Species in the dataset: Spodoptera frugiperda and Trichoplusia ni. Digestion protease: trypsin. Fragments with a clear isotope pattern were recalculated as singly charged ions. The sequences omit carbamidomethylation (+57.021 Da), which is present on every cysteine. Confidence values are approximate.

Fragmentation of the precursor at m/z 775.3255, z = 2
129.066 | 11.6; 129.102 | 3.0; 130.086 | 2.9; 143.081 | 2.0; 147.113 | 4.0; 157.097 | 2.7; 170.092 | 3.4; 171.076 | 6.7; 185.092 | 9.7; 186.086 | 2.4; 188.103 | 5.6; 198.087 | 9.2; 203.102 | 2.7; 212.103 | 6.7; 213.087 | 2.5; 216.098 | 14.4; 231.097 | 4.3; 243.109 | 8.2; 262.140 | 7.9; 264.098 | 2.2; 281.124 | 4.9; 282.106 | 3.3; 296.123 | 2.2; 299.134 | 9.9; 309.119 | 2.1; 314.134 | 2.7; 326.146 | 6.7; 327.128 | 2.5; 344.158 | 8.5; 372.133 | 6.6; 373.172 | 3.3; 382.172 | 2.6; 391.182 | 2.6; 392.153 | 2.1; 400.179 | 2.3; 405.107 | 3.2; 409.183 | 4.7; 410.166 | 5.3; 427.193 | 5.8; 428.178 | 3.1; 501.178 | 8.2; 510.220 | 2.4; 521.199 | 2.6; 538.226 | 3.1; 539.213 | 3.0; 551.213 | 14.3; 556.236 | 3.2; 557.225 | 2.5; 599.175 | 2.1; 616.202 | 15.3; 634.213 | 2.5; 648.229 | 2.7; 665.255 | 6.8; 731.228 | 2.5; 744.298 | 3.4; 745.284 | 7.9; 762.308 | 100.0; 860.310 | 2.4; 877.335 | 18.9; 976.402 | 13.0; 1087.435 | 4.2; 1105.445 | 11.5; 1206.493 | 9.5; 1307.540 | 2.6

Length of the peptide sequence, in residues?
It contains 14 residues.

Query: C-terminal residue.
Lysine, written K.

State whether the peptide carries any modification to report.
The answer is no.

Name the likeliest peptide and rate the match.
GANTTEVDPNCEDK
Estimated confidence: 99%
Not ruled out: none in contention

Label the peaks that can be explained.
- 129.07: b2
- 129.10: y1-H2O
- 130.09: y1-NH3
- 147.11: y1
- 185.09: internal DP-CO
- 186.09: internal AN
- 188.10: internal NT-CO
- 198.09: internal NT-H2O
- 203.10: internal TT
- 212.10: internal PN
- 213.09: internal DP
- 216.10: internal NT
- 231.10: internal TE
- 243.11: b3
- 262.14: y2
- 326.15: b4-H2O
- 327.13: b4-NH3
- 344.16: b4
- 372.13: internal PNC
- 373.17: y3-H2O
- 391.18: y3
- 405.11: internal CED
- 427.19: b5-H2O
- 428.18: b5-NH3
- 501.18: internal PNCE
- 551.21: y4
- 556.24: b6-H2O
- 557.23: b6-NH3
- 616.20: internal PNCED
- 648.23: y5-NH3
- 665.26: y5
- 744.30: y6-H2O
- 745.28: y6-NH3
- 762.31: y6
- 860.31: y7-NH3
- 877.34: y7
- 976.40: y8
- 1087.44: y9-H2O
- 1105.45: y9
- 1206.49: y10
- 1307.54: y11

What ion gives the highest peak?
Peak at m/z 762.308, assigned y6: the last 6 residues (PNCEDK), charge 1+.

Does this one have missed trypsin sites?
Zero missed sites.